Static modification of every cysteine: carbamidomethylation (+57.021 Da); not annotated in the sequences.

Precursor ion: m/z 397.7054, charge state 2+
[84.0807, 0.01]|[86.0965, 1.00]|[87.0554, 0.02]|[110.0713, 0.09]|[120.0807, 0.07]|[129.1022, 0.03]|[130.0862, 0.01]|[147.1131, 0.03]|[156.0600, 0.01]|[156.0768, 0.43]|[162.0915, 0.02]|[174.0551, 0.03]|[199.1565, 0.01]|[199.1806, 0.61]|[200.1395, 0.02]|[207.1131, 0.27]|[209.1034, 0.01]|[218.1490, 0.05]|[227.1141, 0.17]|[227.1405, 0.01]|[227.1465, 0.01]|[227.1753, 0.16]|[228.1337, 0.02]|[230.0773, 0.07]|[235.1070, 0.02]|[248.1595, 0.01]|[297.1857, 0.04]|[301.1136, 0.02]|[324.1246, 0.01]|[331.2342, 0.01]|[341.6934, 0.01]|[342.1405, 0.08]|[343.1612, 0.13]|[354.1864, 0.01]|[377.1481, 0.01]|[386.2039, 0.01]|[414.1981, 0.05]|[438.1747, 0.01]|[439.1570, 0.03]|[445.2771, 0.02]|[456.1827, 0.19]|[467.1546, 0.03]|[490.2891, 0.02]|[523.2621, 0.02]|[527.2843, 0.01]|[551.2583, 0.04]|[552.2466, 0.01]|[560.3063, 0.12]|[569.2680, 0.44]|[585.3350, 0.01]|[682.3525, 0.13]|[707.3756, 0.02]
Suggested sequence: SFDNIAK (confidence 99%)
Modified residues: none; Formula: C35H55N9O12; Calculated monoisotopic mass: 793.3970 Da; Explained intensity: 41%; Bond coverage: 6 of 6; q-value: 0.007; Measured neutral mass: 793.396 Da; Order not shown by the fragments: none
Identified fragments:
[84.0807, 0.01] Imm-K-NH3|[86.0965, 1.00] Imm-L/I|[87.0554, 0.02] Imm-N|[110.0713, 0.09] none|[120.0807, 0.07] Imm-F|[129.1022, 0.03] y1-H2O|[130.0862, 0.01] y1-NH3|[147.1131, 0.03] y1|[156.0600, 0.01] none|[156.0768, 0.43] none|[162.0915, 0.02] none|[174.0551, 0.03] none|[199.1565, 0.01] none|[199.1806, 0.61] none|[200.1395, 0.02] y2-H2O|[207.1131, 0.27] a2|[209.1034, 0.01] none|[218.1490, 0.05] y2|[227.1141, 0.17] none|[227.1405, 0.01] none|[227.1465, 0.01] none|[227.1753, 0.16] none|[228.1337, 0.02] none|[230.0773, 0.07] none|[235.1070, 0.02] b2|[248.1595, 0.01] none|[297.1857, 0.04] none|[301.1136, 0.02] none|[324.1246, 0.01] none|[331.2342, 0.01] y3|[341.6934, 0.01] none|[342.1405, 0.08] none|[343.1612, 0.13] internal DNI|[354.1864, 0.01] y6²⁺|[377.1481, 0.01] internal FDN|[386.2039, 0.01] none|[414.1981, 0.05] internal DNIA|[438.1747, 0.01] none|[439.1570, 0.03] none|[445.2771, 0.02] y4|[456.1827, 0.19] none|[467.1546, 0.03] none|[490.2891, 0.02] none|[523.2621, 0.02] none|[527.2843, 0.01] none|[551.2583, 0.04] none|[552.2466, 0.01] none|[560.3063, 0.12] y5|[569.2680, 0.44] none|[585.3350, 0.01] none|[682.3525, 0.13] none|[707.3756, 0.02] y6

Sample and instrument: The study's record names Ramazzottius varieornatus and Hypsibius exemplaris. The sample: material: storage cells; treatment: starved 48 h. Cleaved with trypsin. Fragment spectra were generated by HCD and measured on Orbitrap Exploris 480.